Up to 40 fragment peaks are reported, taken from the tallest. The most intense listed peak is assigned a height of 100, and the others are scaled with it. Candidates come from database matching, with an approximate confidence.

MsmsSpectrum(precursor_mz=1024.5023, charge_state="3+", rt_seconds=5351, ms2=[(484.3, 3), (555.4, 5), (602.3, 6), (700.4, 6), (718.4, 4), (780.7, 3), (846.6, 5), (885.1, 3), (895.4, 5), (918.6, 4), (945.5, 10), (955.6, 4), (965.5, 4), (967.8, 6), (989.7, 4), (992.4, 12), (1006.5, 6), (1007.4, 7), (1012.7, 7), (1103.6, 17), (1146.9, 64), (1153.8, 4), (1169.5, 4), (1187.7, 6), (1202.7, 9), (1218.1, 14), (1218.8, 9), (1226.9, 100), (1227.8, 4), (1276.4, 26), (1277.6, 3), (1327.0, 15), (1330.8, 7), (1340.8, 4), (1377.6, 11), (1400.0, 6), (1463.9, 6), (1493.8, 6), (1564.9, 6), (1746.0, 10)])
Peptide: (+57.02)-GGFTTVC(+57.02)PMPNTRPVPDSVEHFEALQK - less likely
Precursor neutral mass: 3070.485 Da
What each peak is: 602.3 -> b6-H2O | 700.4 -> y12^2 | 718.4 -> y6-NH3 | 967.8 -> y25^3 | 1146.9 -> y20^2 | 1187.7 -> y10 | 1202.7 -> b11-NH3 | 1226.9 -> y21^2 | 1276.4 -> y22^2 | 1327.0 -> y23^2 | 1377.6 -> y24^2

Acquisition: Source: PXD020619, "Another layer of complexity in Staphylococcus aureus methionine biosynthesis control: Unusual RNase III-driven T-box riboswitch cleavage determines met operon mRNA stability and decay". The sample was taken from Staphylococcus aureus subsp. aureus str. Newman. Recorded for this sample: strain: Newman; material: cells; medium: chemically defined medium without methionine; treatment: methionine addition after methionine deprivation; dose: 10 mM methionine; time: 60 min after methionine addition; method: Orbitrap Elite, label-free. Enzyme used for proteolysis: trypsin. Fragment ions were generated by CID. The fragment scans are low resolution (about ±0.5 m/z).